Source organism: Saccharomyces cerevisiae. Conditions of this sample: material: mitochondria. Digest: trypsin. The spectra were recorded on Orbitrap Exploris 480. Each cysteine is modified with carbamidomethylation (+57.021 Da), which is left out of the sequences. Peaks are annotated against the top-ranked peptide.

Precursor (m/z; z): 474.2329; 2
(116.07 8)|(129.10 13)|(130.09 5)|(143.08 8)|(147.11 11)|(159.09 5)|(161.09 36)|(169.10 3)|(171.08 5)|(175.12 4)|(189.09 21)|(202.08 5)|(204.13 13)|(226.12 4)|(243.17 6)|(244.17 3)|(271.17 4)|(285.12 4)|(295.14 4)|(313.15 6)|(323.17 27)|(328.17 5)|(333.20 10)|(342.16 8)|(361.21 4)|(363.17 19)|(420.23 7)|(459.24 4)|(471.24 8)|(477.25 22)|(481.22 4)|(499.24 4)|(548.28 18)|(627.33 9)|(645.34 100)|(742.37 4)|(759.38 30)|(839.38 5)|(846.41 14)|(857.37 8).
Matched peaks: y(1) +K at 147.11 | y(2) +W at 333.20 | y(3) +S at 420.23 | y(4) +G at 477.25 | y(5) +A at 548.28 | y(6) +P at 645.34 | y(6)++ at 323.17 | y(7) +N at 759.38 | y(8) +S at 846.41 | b(2) +TS at 189.09 | y(1)-H2O at 129.10 | y(1)-NH3 at 130.09 | y(4)-H2O at 459.24 | y(6)-H2O at 627.33 | b(2)-H2O at 171.08 | b(3)-H2O at 285.12 | a(2) at 161.09 | int(PA) at 169.10 | int(SN) at 202.08 | int(PAG) at 226.12 | int(PAGS) at 313.15 | immonium W at 159.09
Suggested sequence: TSNPAGSWK 0.99
Elemental formula: C41H62N12O14 | Precursor error: +0.4 ppm | Intensity explained: 75% | Bonds covered: 8 of 8 | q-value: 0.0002 | Source protein: Small ribosomal subunit protein mS23 (RSM25, P40496) | Location: 235-243